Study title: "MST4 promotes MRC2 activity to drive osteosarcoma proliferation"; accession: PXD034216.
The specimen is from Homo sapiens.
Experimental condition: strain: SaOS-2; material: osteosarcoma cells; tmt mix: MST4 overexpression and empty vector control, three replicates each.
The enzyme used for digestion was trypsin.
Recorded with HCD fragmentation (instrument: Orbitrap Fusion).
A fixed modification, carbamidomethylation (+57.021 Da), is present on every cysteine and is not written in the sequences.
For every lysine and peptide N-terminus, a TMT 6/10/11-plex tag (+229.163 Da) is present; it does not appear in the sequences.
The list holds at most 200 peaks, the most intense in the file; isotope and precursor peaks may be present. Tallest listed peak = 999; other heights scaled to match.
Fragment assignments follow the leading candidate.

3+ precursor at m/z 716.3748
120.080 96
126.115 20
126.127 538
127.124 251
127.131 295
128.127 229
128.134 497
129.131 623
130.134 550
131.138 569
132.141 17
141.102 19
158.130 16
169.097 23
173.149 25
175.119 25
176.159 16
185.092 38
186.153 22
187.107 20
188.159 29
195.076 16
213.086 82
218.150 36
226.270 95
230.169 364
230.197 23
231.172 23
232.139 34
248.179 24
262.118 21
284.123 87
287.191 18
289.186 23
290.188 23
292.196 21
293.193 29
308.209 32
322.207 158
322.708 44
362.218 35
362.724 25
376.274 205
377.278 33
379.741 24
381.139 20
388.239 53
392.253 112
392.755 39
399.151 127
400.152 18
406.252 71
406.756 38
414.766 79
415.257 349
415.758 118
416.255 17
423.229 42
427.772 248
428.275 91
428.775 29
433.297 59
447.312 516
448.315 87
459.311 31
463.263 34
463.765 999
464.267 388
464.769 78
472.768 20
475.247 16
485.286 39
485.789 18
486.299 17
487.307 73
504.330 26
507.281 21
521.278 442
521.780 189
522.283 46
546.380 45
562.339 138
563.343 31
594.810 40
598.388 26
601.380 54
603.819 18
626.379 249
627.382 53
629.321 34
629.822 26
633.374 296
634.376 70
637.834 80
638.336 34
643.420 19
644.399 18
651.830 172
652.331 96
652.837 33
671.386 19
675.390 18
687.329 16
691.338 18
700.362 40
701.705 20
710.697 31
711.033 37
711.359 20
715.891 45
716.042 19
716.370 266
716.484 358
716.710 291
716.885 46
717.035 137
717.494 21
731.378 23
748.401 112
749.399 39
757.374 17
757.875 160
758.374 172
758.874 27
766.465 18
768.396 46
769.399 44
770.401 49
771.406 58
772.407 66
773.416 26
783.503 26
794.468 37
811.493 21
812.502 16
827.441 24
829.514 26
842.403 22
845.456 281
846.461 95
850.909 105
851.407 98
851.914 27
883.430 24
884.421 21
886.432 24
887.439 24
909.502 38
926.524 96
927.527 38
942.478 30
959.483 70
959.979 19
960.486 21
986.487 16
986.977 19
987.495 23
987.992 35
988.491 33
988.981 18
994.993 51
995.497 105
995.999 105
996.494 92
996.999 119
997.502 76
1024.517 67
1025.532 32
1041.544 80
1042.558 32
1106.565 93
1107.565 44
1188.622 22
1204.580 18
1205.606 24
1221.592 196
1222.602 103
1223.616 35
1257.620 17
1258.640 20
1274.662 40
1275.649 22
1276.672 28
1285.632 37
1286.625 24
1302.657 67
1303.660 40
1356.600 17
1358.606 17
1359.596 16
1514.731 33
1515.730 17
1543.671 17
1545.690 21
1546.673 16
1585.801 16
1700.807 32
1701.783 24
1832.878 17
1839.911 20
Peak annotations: 463.765: b7^2, 129.131: reporter ion, 131.138: reporter ion, 130.134: reporter ion, 126.127: reporter ion, 447.312: y2, 128.134: reporter ion, 521.278: b8^2, 464.267: b7^2 13C, 230.169: whole tag, 633.374: y4, 127.131: reporter ion, 716.710: precursor^3 13C, 845.456: y6, 716.370: precursor^3, 127.124: reporter ion, 626.379: b4-NH3, 128.127: reporter ion, 376.274: y1, 1221.592: y9, 521.780: b8^2 13C, 651.830: b10^2, 758.374: b12^2 13C, 757.875: b12^2, 322.207: b4^2, 562.339: y3, 399.151: PAN[Deamidated]D internal, 748.401: y5, 850.909: b14^2, 1222.602: y9 13C, 851.407: b14^2 13C, 926.524: b7, 120.080: F immonium, 652.331: b10^2 13C, 846.461: y6 13C, 1106.565: y8, 284.123: PAN[Deamidated] internal, 448.315: y2 13C, 213.086: PD internal, 1041.544: b8, 464.769: b7^2 13C2, 487.307: b3, 406.252: b6^2, 634.376: y4 13C, 1302.657: b10, 1024.517: b8-NH3, 388.239: b2, 627.382: b4-NH3 13C, 522.283: b8^2 13C2, 1107.565: y8 13C, 322.708: b4^2 13C, 423.229: y6^2, 1303.660: b10 13C, 700.362: b11^2, 1274.662: a10, 594.810: b9^2, 749.399: y5 13C, 927.527: b7 13C, 406.756: b6^2 13C, 185.092: PD-CO internal, 909.502: b7-NH3, 794.468: b6-NH3, 1285.632: b10-NH3, 711.033: precursor-NH3^3 13C, 1223.616: y9 13C2, 362.218: b5-NH3^2, 1514.731: b12, 652.837: b10^2 13C2, 377.278: y1 13C, 1700.807: b14, 710.697: precursor-NH3^3, 563.343: y3 13C, 459.311: a3, 942.478: y7-NH3, 758.874: b12^2 13C2, 851.914: b14^2 13C2, 783.503: a6, 362.724: b5-NH3^2 13C, 1286.625: b10-NH3 13C, 827.441: y6-H2O, 886.432: b15^2, 169.097: PA internal, 231.172: whole tag 13C, 731.378: y5-NH3, 1188.622: b9, 842.403: b14-NH3^2, 811.493: b6, 262.118: FN internal, 126.115: reporter ion, 141.102: PA-CO internal, 1204.580: y9-NH3, 287.191: b1, 400.152: PAN[Deamidated]D internal 13C, 132.141: reporter ion 13C, 1515.730: b12 13C, 812.502: b6 13C
Best match: GTVRPAN[Deamidated]DFNPDADAK, probability 0.99
Modifications: deamidation on N7 | Calculated mass: 2146.1060 Da | Precursor mass error: -1.6 ppm | Backbone bonds with an ion: 14 of 15 | Source protein: Annexin A6 (ANXA6, P08133) | Residues: 355-370 | Species: Homo sapiens | Observed mass: 2146.103 Da | Residues the ladder does not order: P5-A6